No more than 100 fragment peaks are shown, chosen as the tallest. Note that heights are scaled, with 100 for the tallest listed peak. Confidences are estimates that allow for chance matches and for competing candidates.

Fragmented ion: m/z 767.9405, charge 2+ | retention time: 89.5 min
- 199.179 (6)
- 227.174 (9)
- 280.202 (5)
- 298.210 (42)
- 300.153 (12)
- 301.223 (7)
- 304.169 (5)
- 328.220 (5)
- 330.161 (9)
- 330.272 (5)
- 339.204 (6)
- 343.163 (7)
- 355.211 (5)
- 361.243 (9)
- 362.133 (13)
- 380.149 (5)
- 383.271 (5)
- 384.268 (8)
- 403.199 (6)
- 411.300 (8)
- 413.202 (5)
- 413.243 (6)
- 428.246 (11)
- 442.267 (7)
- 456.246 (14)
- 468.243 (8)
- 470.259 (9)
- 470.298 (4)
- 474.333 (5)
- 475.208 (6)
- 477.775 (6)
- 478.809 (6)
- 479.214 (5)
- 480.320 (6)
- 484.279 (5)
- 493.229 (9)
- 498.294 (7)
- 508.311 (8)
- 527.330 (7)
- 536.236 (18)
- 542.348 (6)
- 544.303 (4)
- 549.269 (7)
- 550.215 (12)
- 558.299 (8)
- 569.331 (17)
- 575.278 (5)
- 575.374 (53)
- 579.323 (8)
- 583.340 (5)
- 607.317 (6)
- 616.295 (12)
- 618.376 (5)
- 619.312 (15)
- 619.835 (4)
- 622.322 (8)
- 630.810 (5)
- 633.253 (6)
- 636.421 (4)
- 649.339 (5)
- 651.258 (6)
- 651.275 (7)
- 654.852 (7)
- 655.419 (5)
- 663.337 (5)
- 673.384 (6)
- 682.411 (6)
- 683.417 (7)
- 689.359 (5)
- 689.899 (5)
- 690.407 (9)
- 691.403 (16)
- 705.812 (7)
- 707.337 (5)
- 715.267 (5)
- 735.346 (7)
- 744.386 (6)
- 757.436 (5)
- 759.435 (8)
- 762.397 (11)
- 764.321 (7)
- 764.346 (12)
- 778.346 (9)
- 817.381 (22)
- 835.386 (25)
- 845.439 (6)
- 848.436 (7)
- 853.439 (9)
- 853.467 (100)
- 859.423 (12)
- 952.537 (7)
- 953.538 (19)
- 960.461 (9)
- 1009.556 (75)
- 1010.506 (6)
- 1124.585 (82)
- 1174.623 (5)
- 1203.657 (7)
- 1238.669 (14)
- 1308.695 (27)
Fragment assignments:
mz,ion
199.179,a2
227.174,b2
280.202,b3-H2O
298.210,b3
300.153,int. ALD
328.220,int. TII
361.243,y3
411.300,b4
474.333,y4
479.214,int. VYDT
493.229,int. YDTI
508.311,b5-H2O
575.374,y5
583.340,b6
654.852,y12^2
673.384,y6-NH3
682.411,b7
690.407,y6
759.435,precursor-NH3^2
853.467,y7
952.537,y8
1009.556,y9
1124.585,y10
1174.623,b11
1308.695,y12
Peptide: IIALDGVYDTIITK - 99%
Chemical formula: C71H119N15O22
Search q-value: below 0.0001
Protein match: Putative aldehyde dehydrogenase-like protein C21C3 (SPBC21C3.15c, Q9P7K9)
Organism: Schizosaccharomyces pombe
Precursor neutral mass: 1533.866 Da
Residues whose order the peaks leave open: I12-K14

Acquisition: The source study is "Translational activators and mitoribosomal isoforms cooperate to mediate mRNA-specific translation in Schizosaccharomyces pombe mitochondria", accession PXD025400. The sample is from Schizosaccharomyces pombe 927. Recorded for this sample: material: mitochondria; extract: anti-cMyc immunoprecipitate. Protein digestion was performed with trypsin. Instrument for these spectra: timsTOF Pro.